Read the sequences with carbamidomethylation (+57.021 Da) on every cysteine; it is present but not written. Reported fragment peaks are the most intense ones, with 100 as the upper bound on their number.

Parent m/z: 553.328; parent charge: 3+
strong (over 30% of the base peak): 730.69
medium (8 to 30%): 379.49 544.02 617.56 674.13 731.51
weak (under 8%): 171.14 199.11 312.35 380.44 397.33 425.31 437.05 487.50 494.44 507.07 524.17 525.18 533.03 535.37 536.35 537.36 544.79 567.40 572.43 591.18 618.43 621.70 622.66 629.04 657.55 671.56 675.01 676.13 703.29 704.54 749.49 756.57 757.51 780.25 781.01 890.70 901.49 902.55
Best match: VVILFVDDPRPFLK
Confidence: firm
Lower-ranked matches: none found
Modifications: none | Elemental formula: C81H128N18O19 | Monoisotopic mass: 1656.9603 Da | Share of listed intensity explained: 73% | Bonds covered: 7 of 13 | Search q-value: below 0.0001 | Measured neutral mass: 1656.962 Da | Order not shown by the fragments: P9-K14
Marked peaks: {"171.14": "a2", "199.11": "b2", "312.35": "b3", "379.49": "y6^2", "425.31": "b4", "494.44": "y8^2", "544.02": "y9^2", "617.56": "y10^2 or b11-H2O^2", "674.13": "y11^2", "730.69": "y12^2", "780.25": "y13^2", "901.49": "b8", "902.55": "b8 13C"}

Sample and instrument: Sample organism: Magallana gigas. Sample conditions: material: gill mitochondria; extract: phosphoprotein-enriched mitochondrial proteins. Proteins were subjected to digestion with trypsin. The fragment scans are low resolution (about ±0.5 m/z).